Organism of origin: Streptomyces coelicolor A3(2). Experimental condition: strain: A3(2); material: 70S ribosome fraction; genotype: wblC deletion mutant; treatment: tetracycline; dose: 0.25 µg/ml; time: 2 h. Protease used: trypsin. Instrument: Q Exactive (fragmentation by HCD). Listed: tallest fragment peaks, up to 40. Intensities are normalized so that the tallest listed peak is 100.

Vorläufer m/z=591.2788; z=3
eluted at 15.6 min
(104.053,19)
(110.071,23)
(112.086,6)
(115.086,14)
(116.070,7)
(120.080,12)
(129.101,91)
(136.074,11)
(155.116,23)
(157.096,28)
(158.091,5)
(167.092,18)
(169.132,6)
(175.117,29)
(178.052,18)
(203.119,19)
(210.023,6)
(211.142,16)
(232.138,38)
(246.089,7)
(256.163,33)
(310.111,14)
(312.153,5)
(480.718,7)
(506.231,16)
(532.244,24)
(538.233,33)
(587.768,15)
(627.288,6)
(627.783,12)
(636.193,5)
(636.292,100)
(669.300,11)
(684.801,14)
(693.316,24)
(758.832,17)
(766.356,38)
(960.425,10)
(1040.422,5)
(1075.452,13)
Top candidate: GVVMNPVDH[+57.0215]PHGGGEGR, probable, 90%
Molecular formula: C73H114N26O24S; Calculated mass: 1770.8220 Da; Precursor error: -4.2 ppm; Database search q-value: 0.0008; Species: Streptomyces coelicolor; Neutral mass: 1770.815 Da
Ion assignments: Imm-M 104.053 | Imm-H 110.071 | Imm-R-NH3 112.086 | a2+ 129.101 | b2+ 157.096 | y1-NH3+ 158.091 | y1+ 175.117 | y2+ 232.138 | MN internal 246.089 | b3+ 256.163 | DH[+57.0215] internal 310.111 | PVD internal 312.153 | y9++ 480.718 | PVDH[+57.0215] internal 506.231 | y6+ 532.244 | y10++ 538.233 | y11++ 587.768 | y12-H2O++ 627.288 | y12-NH3++ 627.783 | y12++ 636.292 | y7+ 669.300 | y13-NH3++ 684.801 | y13++ 693.316 | y14++ 758.832 | y8+ 766.356 | y9+ 960.425 | y10+ 1075.452